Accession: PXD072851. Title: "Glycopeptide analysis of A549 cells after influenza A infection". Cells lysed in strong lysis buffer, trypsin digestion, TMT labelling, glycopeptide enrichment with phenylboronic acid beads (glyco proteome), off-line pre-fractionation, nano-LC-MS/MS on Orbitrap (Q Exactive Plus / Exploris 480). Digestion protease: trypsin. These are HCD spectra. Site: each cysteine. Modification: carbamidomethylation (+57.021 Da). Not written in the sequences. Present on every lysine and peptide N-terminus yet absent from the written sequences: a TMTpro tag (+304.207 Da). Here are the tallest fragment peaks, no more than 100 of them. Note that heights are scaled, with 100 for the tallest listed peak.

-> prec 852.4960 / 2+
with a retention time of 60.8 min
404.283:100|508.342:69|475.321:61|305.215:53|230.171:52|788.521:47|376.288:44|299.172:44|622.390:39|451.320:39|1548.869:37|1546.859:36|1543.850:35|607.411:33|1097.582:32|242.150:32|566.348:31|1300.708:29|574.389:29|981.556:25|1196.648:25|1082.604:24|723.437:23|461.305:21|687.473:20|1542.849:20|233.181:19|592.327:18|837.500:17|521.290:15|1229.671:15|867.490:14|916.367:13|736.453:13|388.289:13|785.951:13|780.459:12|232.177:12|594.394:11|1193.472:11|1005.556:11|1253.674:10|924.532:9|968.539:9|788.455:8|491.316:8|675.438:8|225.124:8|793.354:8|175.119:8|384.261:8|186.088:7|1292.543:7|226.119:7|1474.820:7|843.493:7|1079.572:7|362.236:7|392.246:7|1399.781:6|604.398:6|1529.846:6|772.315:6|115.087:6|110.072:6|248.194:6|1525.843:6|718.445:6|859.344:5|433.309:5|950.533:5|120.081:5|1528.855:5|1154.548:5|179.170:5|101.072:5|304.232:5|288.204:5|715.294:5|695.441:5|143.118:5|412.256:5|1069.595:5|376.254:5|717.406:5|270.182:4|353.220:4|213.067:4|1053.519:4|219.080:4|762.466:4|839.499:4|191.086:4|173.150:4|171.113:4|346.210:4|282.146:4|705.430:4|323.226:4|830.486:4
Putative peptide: VAFTGSTEVGK
Confidence in the match: secure
Not ruled out: none
Modifications: only the fixed ones
Precursor error: +1.4 ppm
Intensity explained: 49%
Source protein: Aldehyde dehydrogenase 1A1 (ALDH1A1, P00352)
Position in protein: 242-252
Species: Homo sapiens
Measured neutral mass: 1702.977 Da
Ion assignments: 451.320 is y1, 508.342 is y2, 607.411 is y3, 736.453 is y4, 837.500 is y5, 924.532 is y6, 981.556 is y7, 1082.604 is y8, 1229.671 is y9, 1300.708 is y10, 404.283 is b1, 475.321 is b2, 622.390 is b3, 723.437 is b4, 780.459 is b5, 867.490 is b6, 968.539 is b7, 1097.582 is b8, 1196.648 is b9, 1253.674 is b10, 433.309 is y1-H2O, 491.316 is y2-NH3, 718.445 is y4-H2O, 705.430 is b4-H2O, 950.533 is b7-H2O, 1079.572 is b8-H2O, 376.288 is a1, 594.394 is a3, 695.441 is a4, 839.499 is a6, 843.493 is parent-H2O++, 120.081 is imm. F, 305.215 is cleaved tag